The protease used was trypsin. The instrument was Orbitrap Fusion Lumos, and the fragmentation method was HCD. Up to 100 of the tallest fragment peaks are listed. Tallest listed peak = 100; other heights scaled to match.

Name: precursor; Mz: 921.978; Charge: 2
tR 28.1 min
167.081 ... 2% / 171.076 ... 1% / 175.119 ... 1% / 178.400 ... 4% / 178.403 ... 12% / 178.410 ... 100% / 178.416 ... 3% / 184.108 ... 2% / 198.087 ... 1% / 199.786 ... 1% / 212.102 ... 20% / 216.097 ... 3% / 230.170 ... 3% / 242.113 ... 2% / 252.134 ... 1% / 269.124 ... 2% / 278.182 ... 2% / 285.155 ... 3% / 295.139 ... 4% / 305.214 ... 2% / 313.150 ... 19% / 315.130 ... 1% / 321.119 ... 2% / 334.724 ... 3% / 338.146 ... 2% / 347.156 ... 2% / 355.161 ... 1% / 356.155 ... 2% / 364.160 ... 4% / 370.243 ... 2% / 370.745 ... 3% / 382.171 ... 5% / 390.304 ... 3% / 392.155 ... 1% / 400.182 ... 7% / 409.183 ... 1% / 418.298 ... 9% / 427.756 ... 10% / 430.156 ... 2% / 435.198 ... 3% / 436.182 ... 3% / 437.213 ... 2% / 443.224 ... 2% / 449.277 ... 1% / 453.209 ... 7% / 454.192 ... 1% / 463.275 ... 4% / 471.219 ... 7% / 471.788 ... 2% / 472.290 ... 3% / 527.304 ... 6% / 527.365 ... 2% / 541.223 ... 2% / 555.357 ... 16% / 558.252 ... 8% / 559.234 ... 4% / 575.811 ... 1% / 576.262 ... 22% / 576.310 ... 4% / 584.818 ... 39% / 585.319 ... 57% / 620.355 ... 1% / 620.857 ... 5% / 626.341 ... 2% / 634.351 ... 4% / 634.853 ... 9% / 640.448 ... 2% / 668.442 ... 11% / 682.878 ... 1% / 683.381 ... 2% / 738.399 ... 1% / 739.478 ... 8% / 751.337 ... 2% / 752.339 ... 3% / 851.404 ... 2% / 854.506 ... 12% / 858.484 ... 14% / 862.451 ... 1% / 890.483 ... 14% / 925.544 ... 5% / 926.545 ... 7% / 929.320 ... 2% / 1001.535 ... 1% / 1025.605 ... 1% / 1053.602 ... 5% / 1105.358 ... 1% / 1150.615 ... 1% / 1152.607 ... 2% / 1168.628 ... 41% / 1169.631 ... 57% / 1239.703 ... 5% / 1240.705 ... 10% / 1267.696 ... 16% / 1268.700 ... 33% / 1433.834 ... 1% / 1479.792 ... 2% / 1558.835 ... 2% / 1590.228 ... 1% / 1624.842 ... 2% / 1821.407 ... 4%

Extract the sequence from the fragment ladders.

At charge 2+, a precursor m/z of 921.978 gives a neutral mass of 1841.941 Da.

Starting from a proton (1.007), the b series reads from the N-terminus:
b1 418.298: +417.291 = L/I with the terminal +304.21
b2 555.357: +137.059 = H
b3 668.442: +113.085 = L/I
b4 739.478: +71.036 = A
b5 854.506: +115.028 = D
b6 925.544: +71.038 = A
b7 1053.602: +128.058 = Q
b8 1168.628: +115.026 = D
b9 1267.696: +99.068 = V
Taking water and the last b ion from MH+ leaves 557.24 = an unread stretch

These singly charged ions give only part of the sequence: [TMTpro]-LHLADAQDV[gap 557.24]. Each L may be isoleucine.

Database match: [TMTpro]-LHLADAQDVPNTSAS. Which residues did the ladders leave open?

Gap 557.24 -> PNTSAS (557.245)
Peptide mass: 1841.944 Da (calculated).

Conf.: 99%
Annotated peaks: 1169.631 -> b8+ isotope | 1168.628 -> b8+ | 584.818 -> b8++ | 576.262 -> y6+ | 313.150 -> int. PNT | 1267.696 -> b9+ | 555.357 -> b2+ | 854.506 -> b5+ | 668.442 -> b3+ | 418.298 -> b1+ | 558.252 -> y6-H2O+ | 739.478 -> b4+ | 400.182 -> int. PNTS | 471.219 -> int. PNTSA | 527.304 -> b7++ | 1053.602 -> b7+ | 925.544 -> b6+ | 1239.703 -> a9+ | 576.310 -> b8-NH3++ | 559.234 -> y6-NH3+ | 295.139 -> int. PNT-H2O | 634.351 -> b9++ | 390.304 -> a1+ | 430.156 -> int. DAQD | 305.214 -> intact tag | 347.156 -> y4-H2O+ | 527.365 -> a2+ | 683.381 -> b10++ isotope | 437.213 -> int. HLAD | 640.448 -> a3+ | 1150.615 -> b8-H2O+ | 1025.605 -> a7+ | 575.811 -> b8-H2O++ | 315.130 -> int. DAQ | 682.878 -> b10++